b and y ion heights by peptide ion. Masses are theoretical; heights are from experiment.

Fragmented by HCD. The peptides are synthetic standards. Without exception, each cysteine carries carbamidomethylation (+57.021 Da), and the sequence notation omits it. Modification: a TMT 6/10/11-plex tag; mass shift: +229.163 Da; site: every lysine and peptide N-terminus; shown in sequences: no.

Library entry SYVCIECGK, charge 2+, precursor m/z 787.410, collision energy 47
995.485 (2) y6+
981.491 (3) b6+
852.449 (3) b5+
835.455 (3) y5+
739.365 (19) b4+
722.370 (7) y4+
593.328 (14) y3+
579.334 (30) b3+
480.266 (69) b2+
433.297 (17) y2+
376.276 (13) y1+
317.202 (100) b1+

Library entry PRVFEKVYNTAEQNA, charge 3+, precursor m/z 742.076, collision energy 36
1011.065 (29) b13++
947.035 (100) b12++
882.514 (56) b11++
858.503 (4) b5+
846.995 (50) b10++
796.472 (53) b9++
739.450 (26) b8++
657.919 (31) b7++
608.384 (15) b6++
429.755 (2) b5++
332.156 (7) y3+
291.700 (2) b3++
204.098 (22) y2+

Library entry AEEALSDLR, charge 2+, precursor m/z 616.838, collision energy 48
945.473 (2) b7+
830.446 (1) b6+
743.414 (3) b5+
674.383 (2) y6+
630.330 (17) b4+
603.346 (2) y5+
559.292 (29) b3+
490.262 (1) y4+
430.250 (18) b2+
301.207 (17) b1+
288.203 (100) y2+
175.119 (64) y1+

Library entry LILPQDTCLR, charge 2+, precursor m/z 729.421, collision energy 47
1115.588 (1) y9+
1002.504 (3) y8+
909.561 (3) b6+
889.420 (10) y7+
792.367 (1) y6+
664.308 (4) y5+
569.422 (39) b3+
549.281 (42) y4+
456.338 (60) b2+
448.234 (5) y3+
343.254 (100) b1+
288.203 (10) y2+
175.119 (39) y1+

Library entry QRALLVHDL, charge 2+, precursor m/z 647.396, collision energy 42
910.604 (53) b6+
811.535 (100) b5+
698.451 (34) b4+
585.367 (12) b3+
581.848 (47) b8++
524.335 (22) b7++
514.330 (17) b2+
483.256 (7) y4+
455.805 (38) b6++
406.271 (74) b5++
384.188 (62) y3+
358.229 (12) b1+
349.729 (30) b4++
247.129 (6) y2+
132.102 (4) y1+

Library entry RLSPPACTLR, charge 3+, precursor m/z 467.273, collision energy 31
1112.608 (5) b8+
1014.540 (6) y9+
1011.561 (2) b7+
901.456 (10) y8+
851.530 (3) b6+
814.424 (52) y7+
717.371 (100) y6+
620.318 (43) y5+
613.350 (29) b9++
586.387 (9) b3+
556.808 (57) b8++
549.281 (32) y4+
506.284 (39) b7++
426.269 (28) b6++
407.716 (49) y7++
390.750 (19) b5++
389.251 (11) y3+
386.271 (9) b1+
359.189 (11) y6++
342.224 (12) b4++
293.697 (53) b3++
288.203 (8) y2+
275.144 (2) y4++
250.181 (8) b2++
193.639 (22) b1++
175.119 (81) y1+